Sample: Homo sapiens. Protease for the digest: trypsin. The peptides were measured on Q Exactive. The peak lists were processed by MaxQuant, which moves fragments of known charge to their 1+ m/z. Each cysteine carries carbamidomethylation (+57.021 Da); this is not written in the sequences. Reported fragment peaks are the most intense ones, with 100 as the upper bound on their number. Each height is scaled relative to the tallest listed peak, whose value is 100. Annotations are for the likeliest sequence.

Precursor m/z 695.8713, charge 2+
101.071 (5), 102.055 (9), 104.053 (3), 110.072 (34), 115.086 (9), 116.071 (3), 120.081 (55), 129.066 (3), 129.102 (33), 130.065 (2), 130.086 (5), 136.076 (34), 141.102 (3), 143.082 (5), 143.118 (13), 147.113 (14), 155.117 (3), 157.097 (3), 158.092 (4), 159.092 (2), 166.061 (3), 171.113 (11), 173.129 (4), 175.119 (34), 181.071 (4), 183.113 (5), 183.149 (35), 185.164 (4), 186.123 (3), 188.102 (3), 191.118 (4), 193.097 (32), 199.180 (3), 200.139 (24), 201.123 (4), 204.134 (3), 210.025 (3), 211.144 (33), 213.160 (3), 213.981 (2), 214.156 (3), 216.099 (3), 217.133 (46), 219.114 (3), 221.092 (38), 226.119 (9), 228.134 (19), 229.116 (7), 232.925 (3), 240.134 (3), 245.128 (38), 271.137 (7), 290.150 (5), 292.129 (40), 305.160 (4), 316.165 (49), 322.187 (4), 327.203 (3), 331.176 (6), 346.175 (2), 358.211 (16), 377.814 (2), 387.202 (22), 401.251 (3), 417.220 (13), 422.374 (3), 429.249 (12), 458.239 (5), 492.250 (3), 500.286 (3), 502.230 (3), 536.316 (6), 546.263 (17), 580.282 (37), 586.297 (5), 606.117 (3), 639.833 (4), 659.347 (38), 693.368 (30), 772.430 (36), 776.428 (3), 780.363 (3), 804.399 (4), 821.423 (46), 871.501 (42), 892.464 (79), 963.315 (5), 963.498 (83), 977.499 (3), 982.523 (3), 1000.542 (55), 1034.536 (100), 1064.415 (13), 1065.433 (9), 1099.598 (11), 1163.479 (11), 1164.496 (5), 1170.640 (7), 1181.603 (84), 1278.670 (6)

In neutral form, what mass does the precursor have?
Mass (neutral) 1389.728 Da, computed as (m/z − 1.00728) × 2.

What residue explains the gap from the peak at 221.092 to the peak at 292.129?
Peak-to-peak difference 71.037; matches alanine (A), residue mass 71.037.

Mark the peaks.
y8 1000.542
y7 871.501
b3 292.129
b2 221.092
y5 659.347
y6 772.430
y1 175.119
immonium Y 136.076
a2 193.097
y4 546.263
y3 417.220
immonium E 102.055
y10 1170.640
immonium Q 101.071
y1-NH3 158.092
y8-H2O 982.523
b5-H2O 502.230

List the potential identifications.
GYAVEVLLEQNR (0.99)